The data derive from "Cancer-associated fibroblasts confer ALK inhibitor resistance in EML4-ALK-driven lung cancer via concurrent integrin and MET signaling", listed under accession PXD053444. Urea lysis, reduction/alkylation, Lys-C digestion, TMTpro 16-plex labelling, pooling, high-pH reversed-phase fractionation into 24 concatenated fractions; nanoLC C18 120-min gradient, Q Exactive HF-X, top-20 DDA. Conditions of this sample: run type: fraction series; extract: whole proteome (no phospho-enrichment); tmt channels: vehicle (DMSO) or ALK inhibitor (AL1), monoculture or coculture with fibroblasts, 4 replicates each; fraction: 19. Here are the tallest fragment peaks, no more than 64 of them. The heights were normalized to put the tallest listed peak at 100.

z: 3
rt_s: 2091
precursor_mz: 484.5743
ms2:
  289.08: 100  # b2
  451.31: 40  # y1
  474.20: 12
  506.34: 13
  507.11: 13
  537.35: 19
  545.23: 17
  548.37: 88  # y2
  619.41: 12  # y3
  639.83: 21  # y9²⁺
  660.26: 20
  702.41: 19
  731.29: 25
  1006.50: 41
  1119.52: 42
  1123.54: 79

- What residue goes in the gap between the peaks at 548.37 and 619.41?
  With a residue mass of 71.04, alanine (A) matches the gap of 71.04.

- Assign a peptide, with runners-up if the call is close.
  [+42.0106]-MDADDSRAPK[+304.2071]
Match confidence: 99%

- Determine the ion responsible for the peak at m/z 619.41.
  m/z 619.41 is due to y3, that is, the last 3 residues (APK), charge 1+.

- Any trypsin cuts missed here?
  The chain stayed uncut after R7, which makes 1.